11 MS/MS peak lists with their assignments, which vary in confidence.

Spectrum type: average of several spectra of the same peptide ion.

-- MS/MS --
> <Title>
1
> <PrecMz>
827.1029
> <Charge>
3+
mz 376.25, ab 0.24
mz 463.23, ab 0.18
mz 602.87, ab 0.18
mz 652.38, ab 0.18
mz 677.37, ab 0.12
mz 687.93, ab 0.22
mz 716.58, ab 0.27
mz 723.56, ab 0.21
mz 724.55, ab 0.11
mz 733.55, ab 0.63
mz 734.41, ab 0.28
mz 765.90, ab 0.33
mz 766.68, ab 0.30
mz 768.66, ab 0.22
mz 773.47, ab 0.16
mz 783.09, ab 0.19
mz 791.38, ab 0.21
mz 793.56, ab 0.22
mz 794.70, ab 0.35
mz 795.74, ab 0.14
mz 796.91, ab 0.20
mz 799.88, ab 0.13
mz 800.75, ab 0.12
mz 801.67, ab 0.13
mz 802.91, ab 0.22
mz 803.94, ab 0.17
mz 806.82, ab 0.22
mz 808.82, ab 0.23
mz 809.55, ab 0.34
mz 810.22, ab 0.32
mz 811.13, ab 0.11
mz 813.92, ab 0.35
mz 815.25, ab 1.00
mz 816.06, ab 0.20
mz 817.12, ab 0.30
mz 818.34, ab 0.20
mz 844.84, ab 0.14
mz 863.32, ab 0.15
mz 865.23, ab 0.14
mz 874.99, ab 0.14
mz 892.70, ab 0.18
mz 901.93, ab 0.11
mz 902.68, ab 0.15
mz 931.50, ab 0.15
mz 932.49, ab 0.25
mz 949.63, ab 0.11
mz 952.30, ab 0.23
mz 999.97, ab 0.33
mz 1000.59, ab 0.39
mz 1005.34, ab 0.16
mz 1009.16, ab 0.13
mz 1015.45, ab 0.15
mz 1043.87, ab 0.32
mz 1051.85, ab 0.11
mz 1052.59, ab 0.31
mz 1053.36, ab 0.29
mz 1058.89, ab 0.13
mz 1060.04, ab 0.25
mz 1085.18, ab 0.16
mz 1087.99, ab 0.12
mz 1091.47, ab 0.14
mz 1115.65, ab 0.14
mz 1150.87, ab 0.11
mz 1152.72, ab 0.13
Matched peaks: y4 376.25, y5 463.23, y7 677.37, y9 791.38, y11 949.63, b6 863.32, b8 1091.47, b12^2+ 716.58, b13^2+ 765.90, b14^2+ 794.70, b17^2+ 901.93, b19^2+ 1009.16, b20^2+ 1052.59, y11-18 931.50, y11-17 932.49, b19-18^2+ 999.97, b20-18^2+ 1043.87
Candidate: [iTRAQ8plex]-DSAGEVDILVAGVGTGGTLSGSGR (prob. 0.90)
Explained intensity: 26%
Bonds covered: 9 of 23
Order not fixed by the main ion series: D1-V6, D7-I8, L9-G12, T18-L19, G21-R24

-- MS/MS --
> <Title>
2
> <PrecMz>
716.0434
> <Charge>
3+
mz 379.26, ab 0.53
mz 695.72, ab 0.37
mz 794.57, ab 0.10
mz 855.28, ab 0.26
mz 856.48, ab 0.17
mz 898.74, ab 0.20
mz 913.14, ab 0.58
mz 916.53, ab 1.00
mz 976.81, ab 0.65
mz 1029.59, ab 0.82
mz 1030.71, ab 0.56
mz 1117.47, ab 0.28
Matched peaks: y3 379.26, y7 855.28, y9 1117.47, b6 916.53, b7 1029.59, b14^2+ 913.14, y7 13C 856.48, b7 13C 1030.71
Candidate: [iTRAQ8plex]-DNGVLLIFDEVM[Oxidation]TGFR (prob. 0.90)
Explained intensity: 76%
Bonds covered: 5 of 15
Order not fixed by the main ion series: D1-L6, F8-D9, E10-T13, F15-R16

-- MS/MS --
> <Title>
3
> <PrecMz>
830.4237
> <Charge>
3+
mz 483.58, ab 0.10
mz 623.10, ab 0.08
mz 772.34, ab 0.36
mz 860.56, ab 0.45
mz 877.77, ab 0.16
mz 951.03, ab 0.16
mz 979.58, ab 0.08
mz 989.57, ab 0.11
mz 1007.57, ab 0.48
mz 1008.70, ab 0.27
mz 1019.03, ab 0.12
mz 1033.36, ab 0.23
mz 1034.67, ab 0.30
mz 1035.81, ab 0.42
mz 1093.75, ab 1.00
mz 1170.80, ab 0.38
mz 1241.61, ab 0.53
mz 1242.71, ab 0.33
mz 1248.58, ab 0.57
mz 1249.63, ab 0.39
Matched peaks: y5^2+ 483.58, y7 1248.58, y14^2+ 1035.81, b5 860.56, b6 1007.57, b7 1170.80, b8 1241.61, b6-18 989.57, a6 979.58, b6 13C 1008.70, b8 13C 1242.71, y7 13C 1249.63
Candidate: [iTRAQ8plex]-DVLVEFYAPWC[Carbamidomethyl]GHC[Carbamidomethyl]K[iTRAQ8plex] (prob. 0.90)
Explained intensity: 63%
Bonds covered: 6 of 14
Order not fixed by the main ion series: V2-E5, P9-W10, C11-K15

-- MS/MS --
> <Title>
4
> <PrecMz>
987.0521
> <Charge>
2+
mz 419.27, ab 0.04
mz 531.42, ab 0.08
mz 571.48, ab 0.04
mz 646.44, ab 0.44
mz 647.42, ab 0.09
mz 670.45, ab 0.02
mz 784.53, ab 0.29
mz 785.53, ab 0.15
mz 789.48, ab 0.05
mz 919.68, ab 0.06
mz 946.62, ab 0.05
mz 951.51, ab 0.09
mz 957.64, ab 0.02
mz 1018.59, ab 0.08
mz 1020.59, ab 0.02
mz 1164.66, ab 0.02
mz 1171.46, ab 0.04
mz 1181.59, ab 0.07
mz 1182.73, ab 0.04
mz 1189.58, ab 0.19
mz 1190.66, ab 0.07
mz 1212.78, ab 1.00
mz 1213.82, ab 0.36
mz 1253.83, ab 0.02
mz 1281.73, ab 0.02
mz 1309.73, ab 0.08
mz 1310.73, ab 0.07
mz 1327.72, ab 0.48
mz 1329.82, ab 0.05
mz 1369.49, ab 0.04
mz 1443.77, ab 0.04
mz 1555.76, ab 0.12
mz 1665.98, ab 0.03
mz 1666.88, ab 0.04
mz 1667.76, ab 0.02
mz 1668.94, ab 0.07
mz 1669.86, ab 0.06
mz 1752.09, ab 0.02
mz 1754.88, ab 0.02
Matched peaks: y5 571.48, y6 670.45, y7 784.53, y12 1212.78, y13 1327.72, y15 1555.76, b2 531.42, b3 646.44, b6 946.62, b9 1189.58, y13-18 1309.73, b14-17 1668.94, b3 13C 647.42, y7 13C 785.53, b9 13C 1190.66, y12 13C 1213.82, b14-17 13C 1669.86
Candidate: [iTRAQ8plex]-ILDN[Deamidated]GQAGDNVGLLLR (prob. 0.95)
Explained intensity: 80%
Bonds covered: 8 of 15
Order not fixed by the main ion series: G5-Q6, A7-D9, G12-R16

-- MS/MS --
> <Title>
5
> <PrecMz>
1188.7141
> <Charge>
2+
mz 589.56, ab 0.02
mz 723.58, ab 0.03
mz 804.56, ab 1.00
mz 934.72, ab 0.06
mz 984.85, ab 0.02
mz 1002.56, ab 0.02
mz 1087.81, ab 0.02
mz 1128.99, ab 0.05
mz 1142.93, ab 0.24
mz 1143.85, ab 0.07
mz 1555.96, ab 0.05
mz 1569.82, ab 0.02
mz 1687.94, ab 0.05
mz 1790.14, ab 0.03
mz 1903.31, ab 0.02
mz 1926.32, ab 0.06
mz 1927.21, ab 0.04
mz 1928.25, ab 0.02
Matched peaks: y13 1687.94, b5 804.56, b7 1002.56, b16 1926.32, y12-17 1555.96, a8 1087.81, b16 13C 1927.21
Candidate: [iTRAQ8plex]-GLLTDPTLPLLTDSALK[iTRAQ8plex] (prob. 0.90)
Explained intensity: 68%
Bonds covered: 4 of 16
Order not fixed by the main ion series: G1-T4, P6-T7, L8-L16

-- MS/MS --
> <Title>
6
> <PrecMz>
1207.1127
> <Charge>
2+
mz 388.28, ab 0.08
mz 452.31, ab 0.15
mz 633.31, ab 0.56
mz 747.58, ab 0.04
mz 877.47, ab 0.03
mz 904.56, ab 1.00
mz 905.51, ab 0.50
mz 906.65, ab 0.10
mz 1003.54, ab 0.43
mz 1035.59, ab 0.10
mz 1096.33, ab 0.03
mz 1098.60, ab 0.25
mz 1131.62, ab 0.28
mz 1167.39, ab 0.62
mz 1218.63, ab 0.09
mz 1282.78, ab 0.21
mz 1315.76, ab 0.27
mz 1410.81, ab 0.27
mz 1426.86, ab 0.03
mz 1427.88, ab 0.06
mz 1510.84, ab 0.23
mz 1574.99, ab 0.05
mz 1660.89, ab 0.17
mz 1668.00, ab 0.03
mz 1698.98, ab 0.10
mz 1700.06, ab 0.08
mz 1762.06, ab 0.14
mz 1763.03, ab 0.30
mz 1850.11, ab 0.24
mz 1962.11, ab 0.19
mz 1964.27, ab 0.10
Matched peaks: y6 633.31, y9 904.56, y10 1003.54, y11 1131.62, y13 1315.76, y16 1660.89, y17 1762.06, y19 1962.11, b1 452.31, b7 1098.60, b9 1282.78, b10 1410.81, b13 1668.00, y14-18 1426.86, y14-17 1427.88, b14-18 1763.03, b15-18 1850.11, y9 13C 905.51
Candidate: [iTRAQ8plex]-M[Oxidation]ISTSEEIAQVGTISANGER (prob. 0.90)
Explained intensity: 75%
Bonds covered: 9 of 19
Order not fixed by the main ion series: I2-S3, S5-E7, I8-A9, G12-T13, S15-R20

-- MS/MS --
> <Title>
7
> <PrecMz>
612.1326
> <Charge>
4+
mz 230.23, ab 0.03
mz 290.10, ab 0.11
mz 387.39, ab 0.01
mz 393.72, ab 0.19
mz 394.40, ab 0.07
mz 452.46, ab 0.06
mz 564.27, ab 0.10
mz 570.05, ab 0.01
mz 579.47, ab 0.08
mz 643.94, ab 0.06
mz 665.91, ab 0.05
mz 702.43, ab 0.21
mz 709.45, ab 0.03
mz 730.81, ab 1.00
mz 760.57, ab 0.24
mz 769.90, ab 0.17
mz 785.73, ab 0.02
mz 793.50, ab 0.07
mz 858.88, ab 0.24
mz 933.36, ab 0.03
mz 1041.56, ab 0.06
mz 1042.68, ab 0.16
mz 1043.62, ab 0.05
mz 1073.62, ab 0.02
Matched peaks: y10^2+ 702.43, y11^2+ 730.81, y15^2+ 858.88, b5^2+ 393.72, b9 1042.68, y2-18 564.27, b9 13C 1043.62
Candidate: [iTRAQ8plex]-VVILGAAGGIGQPLSLLMK[iTRAQ8plex] (prob. 0.60)

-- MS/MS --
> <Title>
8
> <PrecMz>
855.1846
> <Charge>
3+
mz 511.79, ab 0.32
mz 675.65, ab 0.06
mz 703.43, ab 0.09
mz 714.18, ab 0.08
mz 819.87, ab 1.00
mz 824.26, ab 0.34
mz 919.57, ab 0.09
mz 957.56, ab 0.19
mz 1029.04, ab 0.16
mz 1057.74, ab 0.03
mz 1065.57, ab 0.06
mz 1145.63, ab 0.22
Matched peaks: y7 703.43, y13 1145.63, b4^2+ 511.79, y11-18 957.56, y18-18^2+ 819.87, b16-18^2+ 1029.04
Candidate: [iTRAQ8plex]-GK[iTRAQ8plex]IDILVAGIGTGGTITGVGR (prob. 0.60)

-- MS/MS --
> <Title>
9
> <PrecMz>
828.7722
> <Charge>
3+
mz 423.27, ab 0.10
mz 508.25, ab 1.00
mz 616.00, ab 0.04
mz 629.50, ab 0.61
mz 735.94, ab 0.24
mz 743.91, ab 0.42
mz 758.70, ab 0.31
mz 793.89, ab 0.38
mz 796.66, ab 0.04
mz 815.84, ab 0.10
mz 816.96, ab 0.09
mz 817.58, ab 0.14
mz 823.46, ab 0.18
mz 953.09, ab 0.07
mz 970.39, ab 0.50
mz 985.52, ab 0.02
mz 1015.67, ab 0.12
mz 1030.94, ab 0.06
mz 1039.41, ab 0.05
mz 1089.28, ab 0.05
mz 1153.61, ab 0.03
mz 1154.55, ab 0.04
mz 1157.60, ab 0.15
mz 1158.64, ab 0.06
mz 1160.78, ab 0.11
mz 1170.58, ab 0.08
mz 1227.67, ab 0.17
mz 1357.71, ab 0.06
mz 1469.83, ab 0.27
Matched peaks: y3 423.27, y7 823.46, y8 970.39, y10 1227.67, y12 1469.83, b3 1015.67, b3^2+ 508.25, b5^2+ 629.50
Candidate: [iTRAQ8plex]-K[iTRAQ8plex]YDLEAWFPSSETFR (prob. 0.90)
Explained intensity: 54%
Bonds covered: 5 of 14
Order not fixed by the main ion series: K1-D3, L4-E5, A6-W7, P9-E12, T13-R15

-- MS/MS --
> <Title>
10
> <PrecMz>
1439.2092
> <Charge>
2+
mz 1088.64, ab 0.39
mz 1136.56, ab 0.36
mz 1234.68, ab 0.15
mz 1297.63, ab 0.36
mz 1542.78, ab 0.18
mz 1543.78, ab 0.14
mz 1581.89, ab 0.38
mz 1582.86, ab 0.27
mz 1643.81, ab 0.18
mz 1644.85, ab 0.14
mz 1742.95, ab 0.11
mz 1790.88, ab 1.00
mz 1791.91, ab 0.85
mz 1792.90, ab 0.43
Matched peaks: y10 1136.56, y13 1542.78, y14 1643.81, y15 1790.88, b7 1234.68, b10 1581.89, y13 13C 1543.78, b10 13C 1582.86, y14 13C 1644.85, y15 13C 1791.91
Candidate: [iTRAQ8plex]-FFYPLDFTFVC[Carbamidomethyl]PTEITAFSDR (prob. 0.90)
Explained intensity: 74%
Bonds covered: 5 of 20
Order not fixed by the main ion series: F1-D6, F9-V10, P12-R21

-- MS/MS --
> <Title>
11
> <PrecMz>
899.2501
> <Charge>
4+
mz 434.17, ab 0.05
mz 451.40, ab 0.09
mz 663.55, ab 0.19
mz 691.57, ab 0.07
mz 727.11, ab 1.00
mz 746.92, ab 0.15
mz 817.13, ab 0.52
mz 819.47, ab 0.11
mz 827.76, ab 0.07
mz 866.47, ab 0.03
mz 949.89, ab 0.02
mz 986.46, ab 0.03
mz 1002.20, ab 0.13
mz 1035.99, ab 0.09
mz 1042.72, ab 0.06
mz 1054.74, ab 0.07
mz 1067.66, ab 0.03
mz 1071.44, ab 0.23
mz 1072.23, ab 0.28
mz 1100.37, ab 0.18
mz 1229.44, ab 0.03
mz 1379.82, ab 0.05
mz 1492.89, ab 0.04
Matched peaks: y1 451.40, y5 819.47, y12^2+ 727.11, y28^3+ 1002.20, b1 434.17, b11 1379.82, b12 1492.89, b12^2+ 746.92, b18^2+ 1035.99, b19^2+ 1071.44, b20^2+ 1100.37, y19-18^2+ 1042.72, b14-18^2+ 817.13
Candidate: [iTRAQ8plex]-EVGLPPGVLNVLTGFGSEAGAPLASHPGVDK[iTRAQ8plex] (prob. 0.60)

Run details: The biological source of the sample is Arabidopsis thaliana. Note that fragmentation was by CID. Fragment tolerance: 0.5 m/z.